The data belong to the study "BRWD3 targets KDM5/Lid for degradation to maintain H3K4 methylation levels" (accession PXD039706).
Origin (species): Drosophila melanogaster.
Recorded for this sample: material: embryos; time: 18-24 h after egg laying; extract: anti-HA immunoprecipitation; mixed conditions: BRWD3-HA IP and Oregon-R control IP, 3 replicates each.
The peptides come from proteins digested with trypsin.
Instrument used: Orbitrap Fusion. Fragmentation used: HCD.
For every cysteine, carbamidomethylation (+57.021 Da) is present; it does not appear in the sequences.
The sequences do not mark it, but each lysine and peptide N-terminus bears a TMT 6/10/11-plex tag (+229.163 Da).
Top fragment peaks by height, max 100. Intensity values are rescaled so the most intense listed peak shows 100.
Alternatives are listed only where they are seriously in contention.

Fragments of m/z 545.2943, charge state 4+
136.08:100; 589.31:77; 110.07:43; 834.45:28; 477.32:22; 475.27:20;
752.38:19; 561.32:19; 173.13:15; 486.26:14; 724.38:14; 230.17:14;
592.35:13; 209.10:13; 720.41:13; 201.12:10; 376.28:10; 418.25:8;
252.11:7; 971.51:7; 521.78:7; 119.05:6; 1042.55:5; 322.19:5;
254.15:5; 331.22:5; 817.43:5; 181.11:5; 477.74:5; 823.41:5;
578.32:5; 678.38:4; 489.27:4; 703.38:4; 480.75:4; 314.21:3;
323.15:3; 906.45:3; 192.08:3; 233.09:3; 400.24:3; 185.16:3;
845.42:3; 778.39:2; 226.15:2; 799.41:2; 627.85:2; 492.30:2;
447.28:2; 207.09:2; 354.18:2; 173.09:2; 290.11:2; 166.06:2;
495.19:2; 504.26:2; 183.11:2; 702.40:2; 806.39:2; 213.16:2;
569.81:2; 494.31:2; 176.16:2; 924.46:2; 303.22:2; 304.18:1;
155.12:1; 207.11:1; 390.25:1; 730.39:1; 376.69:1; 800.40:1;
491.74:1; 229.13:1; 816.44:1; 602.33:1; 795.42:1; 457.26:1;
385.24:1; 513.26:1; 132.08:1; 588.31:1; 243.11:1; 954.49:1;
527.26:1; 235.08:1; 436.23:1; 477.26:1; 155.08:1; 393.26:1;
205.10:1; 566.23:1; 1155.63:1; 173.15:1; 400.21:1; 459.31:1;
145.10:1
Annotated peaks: 110.07 (immonium H), 136.08 (immonium Y), 145.10 (internal-AT-28), 155.08 (internal-AT-18), 173.09 (internal-AT), 173.13 (internal-TV-28), 181.11 (internal-AH-28), 183.11 (internal-TV-18), 185.16 (internal-VI-28), 201.12 (internal-TV), 209.10 (internal-AH), 213.16 (internal-VI), 230.17 (intact tag), 243.11 (internal-NQ), 252.11 (internal-HN), 303.22 (a1), 314.21 (internal-TVI), 322.19 (internal-IAH), 323.15 (internal-AHN), 331.22 (b1), 376.28 (y1), 385.24 (internal-ATVI), 390.25 (a2), 400.24 (b2-18), 418.25 (b2), 436.23 (internal-IAHN), 447.28 (a3), 457.26 (b3-18), 459.31 (y2-18), 475.27 (b3), 477.26 (y6-18^2+), 477.32 (y2), 477.74 (y6-17^2+), 486.26 (y6^2+), 495.19 (internal-HNQD), 513.26 (y7-17^2+), 521.78 (y7^2+), 561.32 (a4), 569.81 (y8-17^2+), 578.32 (y8^2+), 589.31 (b4), 592.35 (y3), 627.85 (y9^2+), 678.38 (y10^2+), 702.40 (y4-18), 703.38 (y4-17), 720.41 (y4), 724.38 (a5), 752.38 (b5), 795.42 (y12^2+), 806.39 (b6-17), 816.44 (y5-18), 817.43 (y5-17), 823.41 (b6), 834.45 (y5), 906.45 (b7-18), 924.46 (b7), 954.49 (y6-17), 971.51 (y6), 1042.55 (y7), 1155.63 (y8)
Best candidate: TSGNYATVIAHNQDTK, probability 99%
Mods: only the fixed ones | Monoisotopic mass: 2177.1482 Da | Mass error: -0.1 ppm | Share of listed intensity explained: 89% | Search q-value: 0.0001 | Neutral mass: 2177.148 Da | Order not fixed by the main ion series: none